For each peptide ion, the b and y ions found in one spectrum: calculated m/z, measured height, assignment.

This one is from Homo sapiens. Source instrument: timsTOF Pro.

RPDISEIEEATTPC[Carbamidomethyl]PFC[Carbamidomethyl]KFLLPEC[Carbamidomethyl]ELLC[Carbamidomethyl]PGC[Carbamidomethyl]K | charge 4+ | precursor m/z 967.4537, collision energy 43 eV
m/z=461.218 I=6533 assignment=y4
m/z=621.248 I=5864 assignment=y5
m/z=698.347 I=3601 assignment=b6
m/z=734.332 I=9999 assignment=y6
m/z=800.370 I=6401 assignment=b14++
m/z=847.416 I=7465 assignment=y7
m/z=1066.493 I=8666 assignment=b18++
m/z=1140.553 I=1999 assignment=b10
m/z=1241.601 I=3733 assignment=b11
m/z=1342.649 I=1333 assignment=b12
m/z=1464.167 I=1333 assignment=y24++

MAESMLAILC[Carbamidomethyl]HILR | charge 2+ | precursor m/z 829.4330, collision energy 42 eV
m/z=203.085 I=6547 assignment=b2
m/z=288.203 I=2273 assignment=y2
m/z=332.127 I=6547 assignment=b3
m/z=401.287 I=2181 assignment=y3
m/z=419.159 I=9545 assignment=b4
m/z=538.346 I=6635 assignment=y4
m/z=550.200 I=9999 assignment=b5
m/z=663.284 I=2091 assignment=b6
m/z=698.377 I=4819 assignment=y5
m/z=734.321 I=2273 assignment=b7
m/z=811.461 I=6547 assignment=y6
m/z=847.405 I=7001 assignment=b8
m/z=924.545 I=5092 assignment=y7
m/z=995.582 I=5092 assignment=y8
m/z=1108.666 I=4909 assignment=y9
m/z=1239.706 I=1909 assignment=y10
m/z=1326.738 I=909 assignment=y11

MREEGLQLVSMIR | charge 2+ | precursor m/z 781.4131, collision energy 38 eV
m/z=419.243 I=1960 assignment=y3
m/z=506.276 I=7841 assignment=y4
m/z=546.234 I=3921 assignment=b4
m/z=605.344 I=5097 assignment=y5
m/z=716.340 I=6078 assignment=b6
m/z=718.428 I=9608 assignment=y6
m/z=844.398 I=2744 assignment=b7
m/z=846.487 I=2157 assignment=y7
m/z=957.482 I=8036 assignment=b8
m/z=1016.592 I=9999 assignment=y9
m/z=1056.551 I=2353 assignment=b9
m/z=1145.635 I=2157 assignment=y10
m/z=1274.623 I=4902 assignment=b11
m/z=1274.677 I=1960 assignment=y11
m/z=1387.707 I=7646 assignment=b12

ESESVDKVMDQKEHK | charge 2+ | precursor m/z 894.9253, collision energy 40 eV
m/z=284.172 I=9999 assignment=y2
m/z=346.124 I=3152 assignment=b3
m/z=433.157 I=5219 assignment=b4
m/z=532.225 I=6523 assignment=b5
m/z=541.309 I=5976 assignment=y4
m/z=647.252 I=2282 assignment=b6
m/z=669.368 I=4455 assignment=y5
m/z=775.347 I=1087 assignment=b7
m/z=784.395 I=3913 assignment=y6
m/z=874.415 I=2717 assignment=b8
m/z=915.435 I=2391 assignment=y7
m/z=1005.456 I=1196 assignment=b9
m/z=1120.483 I=2717 assignment=b10
m/z=1142.599 I=2500 assignment=y9
m/z=1257.626 I=4890 assignment=y10